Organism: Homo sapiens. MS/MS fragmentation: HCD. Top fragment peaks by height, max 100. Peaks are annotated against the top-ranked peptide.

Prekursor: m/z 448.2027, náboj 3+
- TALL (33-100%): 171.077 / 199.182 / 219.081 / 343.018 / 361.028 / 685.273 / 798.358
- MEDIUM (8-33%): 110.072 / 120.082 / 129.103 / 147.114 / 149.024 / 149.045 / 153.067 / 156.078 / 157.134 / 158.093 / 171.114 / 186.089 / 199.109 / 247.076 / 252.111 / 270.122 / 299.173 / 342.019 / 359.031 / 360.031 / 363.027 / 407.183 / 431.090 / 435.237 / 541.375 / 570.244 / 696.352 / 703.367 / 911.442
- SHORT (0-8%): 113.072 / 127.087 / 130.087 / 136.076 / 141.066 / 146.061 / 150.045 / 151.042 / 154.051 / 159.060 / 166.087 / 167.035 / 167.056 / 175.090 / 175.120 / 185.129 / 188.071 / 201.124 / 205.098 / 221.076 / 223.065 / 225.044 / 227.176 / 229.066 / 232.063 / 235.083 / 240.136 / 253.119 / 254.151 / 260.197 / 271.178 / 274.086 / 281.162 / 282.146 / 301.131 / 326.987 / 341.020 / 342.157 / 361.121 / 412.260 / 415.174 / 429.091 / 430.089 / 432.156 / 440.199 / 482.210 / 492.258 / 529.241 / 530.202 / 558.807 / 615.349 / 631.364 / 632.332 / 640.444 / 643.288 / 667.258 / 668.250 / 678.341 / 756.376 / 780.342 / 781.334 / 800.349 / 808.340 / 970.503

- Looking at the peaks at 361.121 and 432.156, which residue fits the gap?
  The two peaks differ by 71.035; this matches alanine (A), residue mass 71.037.

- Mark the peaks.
  110.072,immonium H
136.076,immonium Y
156.078,y1
219.081,a2
229.066,b2-18
247.076,b2
252.111,y2-18
270.122,y2
299.173,int. NAL
361.121,b3
407.183,y3
412.260,int. NALL
415.174,int. YHN
432.156,b4
529.241,int. LDYH
530.202,int. DYHN
570.244,y4
667.258,y5-18
668.250,y5-17
685.273,y5
780.342,y6-18
781.334,y6-17
798.358,y6
911.442,y7

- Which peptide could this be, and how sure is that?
  #1 DMNALLDYHNH	99%

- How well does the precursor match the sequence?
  +6.8 ppm, based on a calculated m/z of 448.1997.

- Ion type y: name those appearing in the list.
  y1, y2, y3, y4, y5, y6 and y7.

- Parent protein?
  Peptidase inhibitor R3HDML (R3HDML, Q9H3Y0), residues 62 to 72.